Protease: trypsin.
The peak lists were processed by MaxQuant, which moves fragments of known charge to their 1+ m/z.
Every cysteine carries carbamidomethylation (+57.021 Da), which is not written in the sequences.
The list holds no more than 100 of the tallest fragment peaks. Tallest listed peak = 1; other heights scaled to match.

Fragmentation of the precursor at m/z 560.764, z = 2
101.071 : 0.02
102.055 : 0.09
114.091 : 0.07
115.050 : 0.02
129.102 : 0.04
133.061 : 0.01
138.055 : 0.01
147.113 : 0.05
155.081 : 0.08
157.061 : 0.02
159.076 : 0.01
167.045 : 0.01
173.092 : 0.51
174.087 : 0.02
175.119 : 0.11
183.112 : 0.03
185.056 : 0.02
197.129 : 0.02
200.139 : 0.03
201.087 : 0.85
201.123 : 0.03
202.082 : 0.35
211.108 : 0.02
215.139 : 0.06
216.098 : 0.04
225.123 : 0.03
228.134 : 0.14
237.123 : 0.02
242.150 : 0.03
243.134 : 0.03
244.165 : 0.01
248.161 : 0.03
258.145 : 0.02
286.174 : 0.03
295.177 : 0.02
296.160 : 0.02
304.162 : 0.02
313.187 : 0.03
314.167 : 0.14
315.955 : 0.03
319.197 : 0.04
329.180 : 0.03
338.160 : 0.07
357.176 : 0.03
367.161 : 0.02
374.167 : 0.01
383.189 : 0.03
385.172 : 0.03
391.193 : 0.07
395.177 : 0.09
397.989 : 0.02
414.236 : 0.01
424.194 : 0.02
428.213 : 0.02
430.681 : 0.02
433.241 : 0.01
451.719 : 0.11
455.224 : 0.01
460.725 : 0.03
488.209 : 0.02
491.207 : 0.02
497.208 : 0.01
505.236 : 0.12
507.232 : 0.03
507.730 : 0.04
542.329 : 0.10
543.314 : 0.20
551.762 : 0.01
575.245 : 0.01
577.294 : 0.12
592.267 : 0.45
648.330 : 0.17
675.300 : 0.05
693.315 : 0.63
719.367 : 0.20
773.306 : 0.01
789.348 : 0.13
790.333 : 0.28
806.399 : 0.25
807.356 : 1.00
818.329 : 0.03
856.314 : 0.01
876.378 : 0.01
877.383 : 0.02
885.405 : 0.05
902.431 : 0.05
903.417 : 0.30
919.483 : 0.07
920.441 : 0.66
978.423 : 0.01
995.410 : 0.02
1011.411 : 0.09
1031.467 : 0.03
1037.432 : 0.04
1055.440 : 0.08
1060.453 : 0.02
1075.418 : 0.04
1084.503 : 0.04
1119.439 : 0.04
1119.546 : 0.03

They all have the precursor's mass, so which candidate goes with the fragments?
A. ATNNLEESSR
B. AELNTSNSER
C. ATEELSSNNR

Final answer: B, AELNTSNSER. Series b and y, matched ions: 2 for A, 12 for B and 2 for C.

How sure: 0.99
Ion assignments:
807.356	y7
201.087	b2
920.441	y8
693.315	y6
173.092	a2
592.267	y5
202.082	int SN
903.417	y8-NH3
790.333	y7-NH3
314.167	b3
228.134	int LN
789.348	y7-H2O
505.236	y4
451.719	y8-H2O(2+)
175.119	y1
395.177	y7-H2O(2+)
102.055	imm. E
391.193	y3
338.160	y6-H2O(2+)
215.139	int EL-CO
675.300	y6-H2O
902.431	y8-H2O
216.098	int NT
1031.467	y9-H2O
225.123	int EL-H2O
460.725	y8(2+)
357.176	int ELN
200.139	int LN-CO
243.134	int EL
329.180	int LNT
286.174	a3
304.162	y2
174.087	int SN-CO
428.213	b4
296.160	b3-H2O
488.209	y4-NH3
374.167	y3-NH3
575.245	y5-NH3
551.762	precursor-H2O(2+)